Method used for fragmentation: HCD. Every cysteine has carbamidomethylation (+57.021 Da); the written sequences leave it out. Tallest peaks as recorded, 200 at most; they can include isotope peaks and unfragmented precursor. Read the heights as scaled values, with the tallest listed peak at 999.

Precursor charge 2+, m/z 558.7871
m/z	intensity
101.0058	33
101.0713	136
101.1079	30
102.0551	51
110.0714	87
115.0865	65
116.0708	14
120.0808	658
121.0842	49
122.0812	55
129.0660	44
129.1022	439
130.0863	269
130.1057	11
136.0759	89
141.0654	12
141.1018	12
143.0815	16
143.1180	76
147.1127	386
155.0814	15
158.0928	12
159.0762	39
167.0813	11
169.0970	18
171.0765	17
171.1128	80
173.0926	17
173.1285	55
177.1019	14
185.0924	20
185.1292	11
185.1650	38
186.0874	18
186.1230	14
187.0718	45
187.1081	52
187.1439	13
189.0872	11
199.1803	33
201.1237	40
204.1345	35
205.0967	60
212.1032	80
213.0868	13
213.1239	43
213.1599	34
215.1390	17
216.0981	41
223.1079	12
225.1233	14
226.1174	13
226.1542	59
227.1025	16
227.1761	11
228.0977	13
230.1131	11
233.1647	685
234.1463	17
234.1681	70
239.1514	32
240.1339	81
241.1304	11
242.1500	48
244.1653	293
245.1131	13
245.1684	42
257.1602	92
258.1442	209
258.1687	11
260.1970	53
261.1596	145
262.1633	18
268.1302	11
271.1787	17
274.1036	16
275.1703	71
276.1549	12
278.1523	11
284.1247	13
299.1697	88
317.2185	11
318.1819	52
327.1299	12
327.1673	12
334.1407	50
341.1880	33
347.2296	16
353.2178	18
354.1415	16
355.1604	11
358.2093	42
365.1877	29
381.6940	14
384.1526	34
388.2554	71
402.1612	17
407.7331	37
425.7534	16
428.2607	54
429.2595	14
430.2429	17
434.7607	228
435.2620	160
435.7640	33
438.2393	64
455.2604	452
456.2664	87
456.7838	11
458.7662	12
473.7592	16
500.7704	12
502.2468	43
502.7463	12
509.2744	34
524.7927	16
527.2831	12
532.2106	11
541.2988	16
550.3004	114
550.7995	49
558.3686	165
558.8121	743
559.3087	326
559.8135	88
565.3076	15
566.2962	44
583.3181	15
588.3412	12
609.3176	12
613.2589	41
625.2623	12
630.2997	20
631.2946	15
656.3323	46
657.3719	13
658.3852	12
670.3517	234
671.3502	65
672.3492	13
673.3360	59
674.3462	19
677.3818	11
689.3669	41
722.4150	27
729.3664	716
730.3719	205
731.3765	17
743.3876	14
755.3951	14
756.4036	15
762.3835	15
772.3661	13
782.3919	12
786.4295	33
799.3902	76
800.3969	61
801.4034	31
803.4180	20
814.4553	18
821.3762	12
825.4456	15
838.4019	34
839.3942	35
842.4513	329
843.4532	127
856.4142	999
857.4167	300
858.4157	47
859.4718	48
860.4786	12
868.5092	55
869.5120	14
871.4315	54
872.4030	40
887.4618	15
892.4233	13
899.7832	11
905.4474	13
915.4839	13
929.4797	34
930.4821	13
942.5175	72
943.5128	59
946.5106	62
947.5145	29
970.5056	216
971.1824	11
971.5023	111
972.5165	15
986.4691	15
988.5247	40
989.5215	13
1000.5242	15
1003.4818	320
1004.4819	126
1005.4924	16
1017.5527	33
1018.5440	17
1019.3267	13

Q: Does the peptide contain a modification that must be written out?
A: No, none to report.

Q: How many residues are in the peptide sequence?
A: 10 amino acid residues.

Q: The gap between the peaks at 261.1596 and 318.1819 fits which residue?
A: Spacing 57.0223 -> glycine (G), residue mass 57.0215.

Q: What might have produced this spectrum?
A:
- IFGESQPNPK: 99%

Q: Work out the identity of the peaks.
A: 101.0713 is imm Q; 101.1079 is imm K; 102.0551 is imm E; 120.0808 is imm F; 121.0842 is imm F 13C; 129.1022 is y1-H2O+; 130.0863 is y1-NH3+; 130.1057 is y1-H2O+ 13C; 147.1127 is y1+; 159.0762 is int GE-CO; 177.1019 is int FG-CO; 187.0718 is int GE; 205.0967 is int FG; 212.1032 is int PN; 216.0981 is int SQ; 226.1174 is int QP; 226.1542 is y2-H2O+; 233.1647 is a2+; 234.1681 is a2+ 13C; 244.1653 is y2+; 245.1684 is y2+ 13C; 261.1596 is b2+; 262.1633 is b2+ 13C; 274.1036 is int GES; 318.1819 is b3+; 327.1673 is y6-NH3++; 334.1407 is int FGE; 358.2093 is y3+; 402.1612 is int GESQ; 438.2393 is y4-NH3+; 455.2604 is y4+; 456.2664 is y4+ 13C; 502.2468 is y9++; 502.7463 is y9++ 13C; 566.2962 is y5-NH3+; 583.3181 is y5+; 670.3517 is y6+; 671.3502 is y6+ 13C; 672.3492 is y6+ 13C2; 799.3902 is y7+; 800.3969 is y7+ 13C; 801.4034 is y7+ 13C2; 838.4019 is y8-H2O+; 839.3942 is y8-NH3+; 856.4142 is y8+; 857.4167 is y8+ 13C; 858.4157 is y8+ 13C2; 1003.4818 is y9+; 1004.4819 is y9+ 13C; 1005.4924 is y9+ 13C2

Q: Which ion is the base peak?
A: The m/z 856.4142 peak is y8+, meaning the last 8 residues (GESQPNPK), charge 1+.

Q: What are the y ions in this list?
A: y1, y2, y3, y4, y5, y6, y7, y8 and y9.

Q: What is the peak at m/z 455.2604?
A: The m/z 455.2604 peak is y4+, meaning the last 4 residues (PNPK), charge 1+.

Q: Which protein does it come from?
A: Electrogenic aspartate/glutamate antiporter SLC25A13, mitochondrial (SLC25A13, Q9UJS0), residues 47 to 56.